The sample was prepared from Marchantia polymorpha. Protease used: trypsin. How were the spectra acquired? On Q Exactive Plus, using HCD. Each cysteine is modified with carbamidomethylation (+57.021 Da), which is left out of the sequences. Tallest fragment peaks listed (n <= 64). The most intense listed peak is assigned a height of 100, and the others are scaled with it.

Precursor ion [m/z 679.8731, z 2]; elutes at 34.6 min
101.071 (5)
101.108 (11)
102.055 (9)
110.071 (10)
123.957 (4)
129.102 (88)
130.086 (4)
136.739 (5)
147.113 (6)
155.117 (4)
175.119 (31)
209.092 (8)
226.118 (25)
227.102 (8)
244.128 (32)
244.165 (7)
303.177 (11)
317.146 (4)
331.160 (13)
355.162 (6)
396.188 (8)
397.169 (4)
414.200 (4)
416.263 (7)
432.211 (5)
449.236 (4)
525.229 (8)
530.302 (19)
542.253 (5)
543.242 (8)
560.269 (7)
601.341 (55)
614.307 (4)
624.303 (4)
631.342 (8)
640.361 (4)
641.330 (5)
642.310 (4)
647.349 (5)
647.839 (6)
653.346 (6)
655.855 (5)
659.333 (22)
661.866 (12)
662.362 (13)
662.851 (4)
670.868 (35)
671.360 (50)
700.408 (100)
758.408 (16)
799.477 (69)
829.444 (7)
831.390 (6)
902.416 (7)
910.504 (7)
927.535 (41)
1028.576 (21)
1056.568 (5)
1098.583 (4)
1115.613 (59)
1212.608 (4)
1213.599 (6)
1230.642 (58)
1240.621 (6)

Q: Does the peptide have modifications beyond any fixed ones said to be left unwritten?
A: No.

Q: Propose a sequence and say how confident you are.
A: {"KDSTQVVANLQR": "99%"}

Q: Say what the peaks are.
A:
* 101.07 = immonium Q
* 101.11 = a1
* 175.12 = y1
* 226.12 = b2-H2O
* 227.10 = b2-NH3
* 244.13 = b2
* 303.18 = y2
* 317.15 = int STQ
* 331.16 = b3
* 414.20 = b4-H2O
* 416.26 = y3
* 432.21 = b4
* 530.30 = y4
* 542.25 = b5-H2O
* 543.24 = b5-NH3
* 560.27 = b5
* 601.34 = y5
* 631.34 = a6
* 641.33 = b6-H2O
* 642.31 = b6-NH3
* 659.33 = b6
* 670.87 = precursor-H2O++
* 671.36 = precursor-NH3++
* 700.41 = y6
* 758.41 = b7
* 799.48 = y7
* 829.44 = b8
* 910.50 = y8-NH3
* 927.54 = y8
* 1028.58 = y9
* 1056.57 = b10
* 1098.58 = y10-NH3
* 1115.61 = y10
* 1230.64 = y11